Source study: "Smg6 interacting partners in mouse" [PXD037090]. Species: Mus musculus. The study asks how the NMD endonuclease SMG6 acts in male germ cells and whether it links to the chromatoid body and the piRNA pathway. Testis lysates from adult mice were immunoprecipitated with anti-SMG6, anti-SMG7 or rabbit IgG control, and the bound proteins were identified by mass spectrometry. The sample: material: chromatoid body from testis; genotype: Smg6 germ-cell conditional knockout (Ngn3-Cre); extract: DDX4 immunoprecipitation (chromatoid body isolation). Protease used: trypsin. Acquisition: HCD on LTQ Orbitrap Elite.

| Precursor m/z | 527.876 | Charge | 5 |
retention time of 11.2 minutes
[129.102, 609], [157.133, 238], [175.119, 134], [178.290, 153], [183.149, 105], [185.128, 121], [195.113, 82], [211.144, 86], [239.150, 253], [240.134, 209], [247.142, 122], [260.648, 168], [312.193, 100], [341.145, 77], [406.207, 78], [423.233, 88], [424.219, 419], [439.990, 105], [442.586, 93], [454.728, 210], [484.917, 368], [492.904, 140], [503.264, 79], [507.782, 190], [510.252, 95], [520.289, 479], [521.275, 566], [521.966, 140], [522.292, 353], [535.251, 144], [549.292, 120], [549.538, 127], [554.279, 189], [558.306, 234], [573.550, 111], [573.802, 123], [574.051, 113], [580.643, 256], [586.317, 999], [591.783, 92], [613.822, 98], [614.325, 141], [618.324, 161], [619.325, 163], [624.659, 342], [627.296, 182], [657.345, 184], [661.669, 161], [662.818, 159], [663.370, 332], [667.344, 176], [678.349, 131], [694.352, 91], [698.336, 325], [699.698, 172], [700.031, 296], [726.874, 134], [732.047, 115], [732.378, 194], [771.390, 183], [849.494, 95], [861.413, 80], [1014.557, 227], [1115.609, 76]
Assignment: ESKPPPQDPLRSPVAQHNHPTFR (near certain)
Matched intensity: 47%
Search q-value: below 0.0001
Measured neutral mass: 2634.344 Da
Order not shown by the fragments: E1-P4, P9-V14, A15-Q16, T21-F22
Fragment assignments: 175.119 (y1), 183.149 (int PL-28), 195.113 (int PP), 211.144 (int PL), 260.648 (y4^2), 341.145 (int PQD), 406.207 (y3-17), 423.233 (y3), 424.219 (b4-18), 454.728 (y7^2), 503.264 (y4-17), 520.289 (y4), 521.275 (b5-18), 535.251 (int PPPQD), 554.279 (y9^2), 586.317 (y15^3), 614.325 (b11-18^2), 618.324 (b6-18), 624.659 (y16^3), 657.345 (y5), 667.344 (y17^3), 699.698 (y18^3), 700.031 (y18^3 13C), 732.047 (y19^3), 732.378 (y19^3 13C), 771.390 (y6), 861.413 (b8-18)